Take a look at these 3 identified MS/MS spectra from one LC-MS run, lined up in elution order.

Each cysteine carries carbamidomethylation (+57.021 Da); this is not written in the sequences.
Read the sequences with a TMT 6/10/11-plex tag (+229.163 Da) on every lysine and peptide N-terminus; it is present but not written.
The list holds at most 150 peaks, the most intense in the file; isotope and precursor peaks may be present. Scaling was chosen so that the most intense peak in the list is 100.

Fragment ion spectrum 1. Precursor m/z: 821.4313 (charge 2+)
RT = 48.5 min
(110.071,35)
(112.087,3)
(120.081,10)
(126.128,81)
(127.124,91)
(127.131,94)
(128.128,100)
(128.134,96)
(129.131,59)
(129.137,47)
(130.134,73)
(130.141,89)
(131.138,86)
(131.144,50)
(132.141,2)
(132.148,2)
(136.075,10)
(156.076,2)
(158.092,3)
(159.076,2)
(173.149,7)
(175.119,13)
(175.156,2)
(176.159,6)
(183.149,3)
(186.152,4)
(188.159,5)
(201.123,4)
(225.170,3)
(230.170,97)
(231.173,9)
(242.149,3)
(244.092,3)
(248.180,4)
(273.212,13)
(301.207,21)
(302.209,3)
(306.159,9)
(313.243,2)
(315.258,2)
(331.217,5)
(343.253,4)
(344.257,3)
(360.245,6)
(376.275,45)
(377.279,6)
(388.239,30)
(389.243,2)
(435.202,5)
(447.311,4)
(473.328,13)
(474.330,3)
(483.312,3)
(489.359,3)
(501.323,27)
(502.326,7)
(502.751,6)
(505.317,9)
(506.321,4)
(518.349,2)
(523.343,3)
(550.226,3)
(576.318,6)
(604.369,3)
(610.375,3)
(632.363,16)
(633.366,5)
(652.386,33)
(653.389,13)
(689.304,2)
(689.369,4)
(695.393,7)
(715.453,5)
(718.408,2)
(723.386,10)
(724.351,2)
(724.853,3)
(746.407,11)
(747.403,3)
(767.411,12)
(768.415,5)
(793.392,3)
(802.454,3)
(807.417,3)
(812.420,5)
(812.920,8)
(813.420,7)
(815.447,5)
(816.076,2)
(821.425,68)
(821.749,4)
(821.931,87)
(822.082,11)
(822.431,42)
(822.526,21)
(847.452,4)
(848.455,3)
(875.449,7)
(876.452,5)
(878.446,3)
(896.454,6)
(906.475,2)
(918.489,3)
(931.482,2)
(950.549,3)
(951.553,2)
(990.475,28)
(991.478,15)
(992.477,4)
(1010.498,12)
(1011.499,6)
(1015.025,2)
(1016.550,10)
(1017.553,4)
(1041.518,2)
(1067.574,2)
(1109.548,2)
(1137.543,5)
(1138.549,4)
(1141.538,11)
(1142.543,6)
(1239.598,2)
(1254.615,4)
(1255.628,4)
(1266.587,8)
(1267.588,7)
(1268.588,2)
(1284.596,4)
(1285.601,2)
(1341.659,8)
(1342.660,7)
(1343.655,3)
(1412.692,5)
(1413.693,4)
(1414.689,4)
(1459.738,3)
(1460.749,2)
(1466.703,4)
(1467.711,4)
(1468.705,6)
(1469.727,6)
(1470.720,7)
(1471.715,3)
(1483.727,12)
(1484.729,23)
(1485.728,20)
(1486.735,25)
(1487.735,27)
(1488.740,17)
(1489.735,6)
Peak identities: 376.275 [y1] | 505.317 [y2] | 652.386 [y3] | 767.411 [y4] | 896.454 [y5] | 1010.498 [y6] | 1141.538 [y7] | 1254.615 [y8] | 1341.659 [y9] | 301.207 [b1] | 388.239 [b2] | 501.323 [b3] | 632.363 [b4] | 746.407 [b5] | 875.449 [b6] | 990.475 [b7] | 1137.543 [b8] | 1266.587 [b9] | 878.446 [y5-18] | 483.312 [b3-18] | 273.212 [a1] | 360.245 [a2] | 473.328 [a3] | 604.369 [a4] | 718.408 [a5] | 847.452 [a6] | 1109.548 [a8] | 812.420 [precursor-18^2] | 812.920 [precursor-17^2] | 821.425 [precursor^2] | 201.123 [int(SL)] | 244.092 [int(NE)] | 120.081 [imm F] | 230.170 [intact tag] | 126.128 [reporter] | 127.124 [reporter] | 127.131 [reporter] | 128.128 [reporter] | 128.134 [reporter] | 129.131 [reporter] | 129.137 [reporter] | 130.134 [reporter] | 130.141 [reporter] | 131.138 [reporter] | 131.144 [reporter] | 132.141 [reporter iso1] | 132.148 [reporter iso1] | 231.173 [intact tag iso1] | 302.209 [b1 iso1] | 377.279 [y1 iso1] | 389.243 [b2 iso1] | 474.330 [a3 iso1] | 502.326 [b3 iso1] | 506.321 [y2 iso1] | 633.366 [b4 iso1] | 653.389 [y3 iso1] | 747.403 [b5 iso1] | 768.415 [y4 iso1] | 813.420 [precursor-17^2 iso1] | 821.931 [precursor^2 iso1] | 822.431 [precursor^2 iso2] | 848.455 [a6 iso1] | 876.452 [b6 iso1] | 991.478 [b7 iso1] | 992.477 [b7 iso2] | 1011.499 [y6 iso1] | 1138.549 [b8 iso1] | 1142.543 [y7 iso1] | 1255.628 [y8 iso1] | 1267.588 [b9 iso1] | 1268.588 [b9 iso2] | 1342.660 [y9 iso1] | 1343.655 [y9 iso2]
ID: ASLMNEDFEK 99%

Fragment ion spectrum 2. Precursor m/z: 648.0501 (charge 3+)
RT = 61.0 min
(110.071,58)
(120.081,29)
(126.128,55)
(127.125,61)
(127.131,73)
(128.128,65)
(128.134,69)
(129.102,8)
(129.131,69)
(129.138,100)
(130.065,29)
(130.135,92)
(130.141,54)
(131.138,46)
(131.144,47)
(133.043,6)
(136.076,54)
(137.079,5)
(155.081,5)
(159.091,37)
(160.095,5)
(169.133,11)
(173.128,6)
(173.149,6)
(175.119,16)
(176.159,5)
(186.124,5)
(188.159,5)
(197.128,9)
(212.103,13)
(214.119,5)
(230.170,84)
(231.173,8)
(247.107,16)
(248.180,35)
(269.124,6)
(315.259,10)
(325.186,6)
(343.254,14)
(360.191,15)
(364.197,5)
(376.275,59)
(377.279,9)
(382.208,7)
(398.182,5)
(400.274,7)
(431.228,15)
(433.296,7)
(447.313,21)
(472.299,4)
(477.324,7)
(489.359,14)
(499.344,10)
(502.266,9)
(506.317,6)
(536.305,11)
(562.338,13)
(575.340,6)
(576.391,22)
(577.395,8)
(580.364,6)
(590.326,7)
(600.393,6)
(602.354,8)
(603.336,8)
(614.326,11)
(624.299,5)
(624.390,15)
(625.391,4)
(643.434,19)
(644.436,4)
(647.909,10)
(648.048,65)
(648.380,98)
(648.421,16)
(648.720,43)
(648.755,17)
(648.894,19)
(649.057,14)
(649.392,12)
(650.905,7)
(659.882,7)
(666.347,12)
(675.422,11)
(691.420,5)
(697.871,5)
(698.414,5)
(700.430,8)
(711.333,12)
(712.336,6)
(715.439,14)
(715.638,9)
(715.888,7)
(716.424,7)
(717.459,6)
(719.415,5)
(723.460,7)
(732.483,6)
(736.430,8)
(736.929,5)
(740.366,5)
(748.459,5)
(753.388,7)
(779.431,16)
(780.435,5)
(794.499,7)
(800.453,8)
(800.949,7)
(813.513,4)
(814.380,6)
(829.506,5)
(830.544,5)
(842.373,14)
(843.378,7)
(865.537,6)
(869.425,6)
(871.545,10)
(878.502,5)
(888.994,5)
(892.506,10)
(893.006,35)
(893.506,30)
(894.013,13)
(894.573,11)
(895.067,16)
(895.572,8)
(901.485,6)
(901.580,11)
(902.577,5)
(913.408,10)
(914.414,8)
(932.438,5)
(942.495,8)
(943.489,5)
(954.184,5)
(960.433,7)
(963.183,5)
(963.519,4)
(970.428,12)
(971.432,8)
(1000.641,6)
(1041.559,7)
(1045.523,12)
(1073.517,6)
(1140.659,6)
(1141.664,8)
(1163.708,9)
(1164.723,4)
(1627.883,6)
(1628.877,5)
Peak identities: 175.119 [y1] | 717.459 [y4] | 830.544 [y5] | 901.580 [y6] | 1000.641 [y7] | 1163.708 [y8] | 800.453 [y11^2] | 343.254 [b1] | 506.317 [b2] | 666.347 [b3] | 779.431 [b4] | 942.495 [b5] | 1041.559 [b6] | 700.430 [y4-17] | 813.513 [y5-17] | 315.259 [a1] | 648.048 [precursor^3] | 133.043 [imm C(cam)] | 136.076 [imm Y] | 230.170 [intact tag] | 126.128 [reporter] | 127.125 [reporter] | 127.131 [reporter] | 128.128 [reporter] | 128.134 [reporter] | 129.131 [reporter] | 129.138 [reporter] | 130.135 [reporter] | 130.141 [reporter] | 131.138 [reporter] | 131.144 [reporter] | 137.079 [imm Y iso1] | 231.173 [intact tag iso1] | 648.380 [precursor^3 iso1] | 648.720 [precursor^3 iso2] | 649.057 [precursor^3 iso3] | 780.435 [b4 iso1] | 800.949 [y11^2 iso1] | 902.577 [y6 iso1] | 943.489 [b5 iso1]
ID: LYCIYVAIGQKR 99%

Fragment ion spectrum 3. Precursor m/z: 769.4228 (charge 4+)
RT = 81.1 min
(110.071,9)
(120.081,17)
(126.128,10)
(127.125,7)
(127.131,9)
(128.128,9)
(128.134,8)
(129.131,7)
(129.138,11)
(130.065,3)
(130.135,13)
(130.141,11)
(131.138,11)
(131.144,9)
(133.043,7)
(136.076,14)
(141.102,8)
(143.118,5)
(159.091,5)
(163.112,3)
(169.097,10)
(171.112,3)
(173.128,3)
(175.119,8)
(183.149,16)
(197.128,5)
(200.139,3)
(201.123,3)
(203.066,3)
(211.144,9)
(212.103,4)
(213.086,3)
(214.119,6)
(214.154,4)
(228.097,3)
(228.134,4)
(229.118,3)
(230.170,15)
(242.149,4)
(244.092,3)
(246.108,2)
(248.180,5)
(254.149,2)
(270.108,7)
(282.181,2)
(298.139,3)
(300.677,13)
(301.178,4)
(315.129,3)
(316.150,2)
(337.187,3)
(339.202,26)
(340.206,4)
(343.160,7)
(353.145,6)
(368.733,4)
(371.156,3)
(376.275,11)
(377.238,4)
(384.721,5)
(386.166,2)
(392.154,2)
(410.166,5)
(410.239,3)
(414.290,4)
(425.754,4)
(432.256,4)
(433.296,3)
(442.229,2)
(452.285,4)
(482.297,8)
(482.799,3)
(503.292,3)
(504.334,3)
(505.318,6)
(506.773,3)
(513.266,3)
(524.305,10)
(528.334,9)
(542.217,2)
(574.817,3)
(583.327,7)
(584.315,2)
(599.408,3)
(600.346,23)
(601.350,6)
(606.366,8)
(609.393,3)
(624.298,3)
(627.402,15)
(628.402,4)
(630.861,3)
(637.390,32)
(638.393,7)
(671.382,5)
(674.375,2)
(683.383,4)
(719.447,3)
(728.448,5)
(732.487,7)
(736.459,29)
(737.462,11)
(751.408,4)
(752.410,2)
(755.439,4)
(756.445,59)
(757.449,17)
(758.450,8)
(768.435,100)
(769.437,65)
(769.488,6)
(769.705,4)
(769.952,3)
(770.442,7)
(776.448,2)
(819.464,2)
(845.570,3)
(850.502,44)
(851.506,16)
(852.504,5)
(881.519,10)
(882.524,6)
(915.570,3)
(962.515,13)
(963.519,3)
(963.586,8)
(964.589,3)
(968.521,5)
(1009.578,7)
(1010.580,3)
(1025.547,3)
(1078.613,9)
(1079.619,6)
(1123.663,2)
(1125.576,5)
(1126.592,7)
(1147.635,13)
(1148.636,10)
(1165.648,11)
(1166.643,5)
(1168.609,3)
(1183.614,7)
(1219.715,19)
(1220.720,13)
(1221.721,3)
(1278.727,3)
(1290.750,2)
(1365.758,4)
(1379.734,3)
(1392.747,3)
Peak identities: 175.119 [y1] | 432.256 [y4] | 503.292 [y5] | 600.346 [y6] | 300.677 [y6^2] | 671.382 [y7] | 384.721 [y8^2] | 881.519 [y9] | 1009.578 [y10] | 1219.715 [y12] | 1290.750 [y13] | 377.238 [b1] | 524.305 [b2] | 637.390 [b3] | 736.459 [b4] | 850.502 [b5] | 963.586 [b6] | 1078.613 [b7] | 1165.648 [b8] | 1278.727 [b9] | 1365.758 [b10] | 751.408 [y8-17] | 1147.635 [b8-18] | 609.393 [a3] | 228.097 [int(SSA-18)] | 246.108 [int(SSA)] | 282.181 [int(API)] | 298.139 [int(IDS-18)] | 316.150 [int(IDS)] | 337.187 [int(PAPA)] | 339.202 [int(PIQ)] | 343.160 [int(NID)] | 410.239 [int(APIQ)] | 442.229 [int(VNID)] | 452.285 [int(PIQI)] | 120.081 [imm F] | 230.170 [intact tag] | 126.128 [reporter] | 127.125 [reporter] | 127.131 [reporter] | 128.128 [reporter] | 128.134 [reporter] | 129.131 [reporter] | 129.138 [reporter] | 130.135 [reporter] | 130.141 [reporter] | 131.138 [reporter] | 131.144 [reporter] | 301.178 [y6^2 iso1] | 340.206 [int(PIQ) iso1] | 601.350 [y6 iso1] | 638.393 [b3 iso1] | 737.462 [b4 iso1] | 752.410 [y8-17 iso1] | 851.506 [b5 iso1] | 852.504 [b5 iso2] | 882.524 [y9 iso1] | 964.589 [b6 iso1] | 1010.580 [y10 iso1] | 1079.619 [b7 iso1] | 1148.636 [b8-18 iso1] | 1166.643 [b8 iso1] | 1220.720 [y12 iso1] | 1221.721 [y12 iso2]
ID: FFIVNIDSLSSSSSAAPIQIPAPASVAR 99%

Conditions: Organism(s): Mus musculus. Sample conditions: strain: C57BL/6N; sex: male and female mixed in TMT set. For digestion, trypsin was used. The measurements used Orbitrap Exploris 240 as the mass spectrometer and HCD for fragmentation.